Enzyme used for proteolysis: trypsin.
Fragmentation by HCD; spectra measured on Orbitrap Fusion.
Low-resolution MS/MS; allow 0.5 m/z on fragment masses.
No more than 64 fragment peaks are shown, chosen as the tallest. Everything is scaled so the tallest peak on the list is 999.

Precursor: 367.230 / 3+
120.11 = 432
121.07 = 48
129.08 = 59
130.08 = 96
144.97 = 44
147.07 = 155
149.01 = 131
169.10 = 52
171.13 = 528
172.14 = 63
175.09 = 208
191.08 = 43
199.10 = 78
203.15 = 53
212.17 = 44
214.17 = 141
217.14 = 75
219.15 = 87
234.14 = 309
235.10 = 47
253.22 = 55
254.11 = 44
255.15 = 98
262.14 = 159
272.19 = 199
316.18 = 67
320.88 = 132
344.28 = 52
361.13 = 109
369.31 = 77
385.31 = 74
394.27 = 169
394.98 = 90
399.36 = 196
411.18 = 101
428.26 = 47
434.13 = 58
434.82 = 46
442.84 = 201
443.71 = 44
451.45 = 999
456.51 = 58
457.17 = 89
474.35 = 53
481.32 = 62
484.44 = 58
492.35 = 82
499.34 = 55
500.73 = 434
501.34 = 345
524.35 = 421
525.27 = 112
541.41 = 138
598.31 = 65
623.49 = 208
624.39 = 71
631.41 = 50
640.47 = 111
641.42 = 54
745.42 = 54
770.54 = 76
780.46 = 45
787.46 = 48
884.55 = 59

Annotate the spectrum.
ion	m/z
y1 +R	175.09
y2 +P	272.19
y3 +R	428.26
y4 +L	541.41
y5 +V	640.47
y5++	320.88
y6 +F	787.46
y6++	394.27
y7++ +N	451.45
y8++ +V	500.73
b2 +VV	199.10
y2-NH3	255.15
y3-NH3	411.18
a2	171.13
Imm-F	120.11
y5 M+1	641.42

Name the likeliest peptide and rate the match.
  VVNFVLRPR: 99%

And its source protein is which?
TonB-dependent receptor (N4G62_03855, A0ABU5LMK7, Sphingomonas sanguinis), residues 176 to 184; it is shared, with other genes numbering 4.

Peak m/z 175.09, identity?
The peak at m/z 175.09 belongs to y1, i.e. the last residue (R), charge 1+.

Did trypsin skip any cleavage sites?
No, none.